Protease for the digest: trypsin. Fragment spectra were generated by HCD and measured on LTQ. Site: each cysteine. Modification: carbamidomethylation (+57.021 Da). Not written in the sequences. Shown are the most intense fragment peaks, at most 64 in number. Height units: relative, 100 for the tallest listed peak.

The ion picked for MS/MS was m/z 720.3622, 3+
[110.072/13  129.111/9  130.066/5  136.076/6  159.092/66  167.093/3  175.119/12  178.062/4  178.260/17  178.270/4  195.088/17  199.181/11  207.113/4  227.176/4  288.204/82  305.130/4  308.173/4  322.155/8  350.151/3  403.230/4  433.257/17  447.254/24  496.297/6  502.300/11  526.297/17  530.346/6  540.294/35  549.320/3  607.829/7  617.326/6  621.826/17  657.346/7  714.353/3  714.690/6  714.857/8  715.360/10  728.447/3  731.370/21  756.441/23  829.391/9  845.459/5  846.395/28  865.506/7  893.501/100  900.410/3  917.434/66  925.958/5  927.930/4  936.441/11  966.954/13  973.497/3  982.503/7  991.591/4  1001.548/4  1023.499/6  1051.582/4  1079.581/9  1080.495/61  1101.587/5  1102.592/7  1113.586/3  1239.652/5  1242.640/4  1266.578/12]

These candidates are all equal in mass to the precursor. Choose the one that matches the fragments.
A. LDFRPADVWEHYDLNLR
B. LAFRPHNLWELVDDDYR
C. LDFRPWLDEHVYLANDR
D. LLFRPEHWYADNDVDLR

D - LLFRPEHWYADNDVDLR. The number of matched b and y ions is 4 for A, 2 for B, 2 for C and 25 for D.

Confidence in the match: 99%
Matched peaks:
imm H	110.072
imm Y	136.076
imm W	159.092
y1	175.119
a2	199.181
b2	227.176
y2	288.204
int WY-CO	322.155
int WY	350.151
y3	403.230
b7 2+	447.254
y4	502.300
b4	530.346
b8 2+	540.294
y5	617.326
b9 2+	621.826
b10 2+	657.346
prec-H2O 3+	714.353
prec-NH3 3+	714.690
b11 2+	714.857
b11 2+ isotope	715.360
a6	728.447
y6	731.370
b6	756.441
b13 2+	829.391
y7	846.395
a7	865.506
b7	893.501
y8-NH3	900.410
y8	917.434
b15-NH3 2+	927.930
b15 2+	936.441
y15 2+	966.954
y16 2+	1023.499
a8	1051.582
b8	1079.581
y9	1080.495
b9	1242.640
y10	1266.578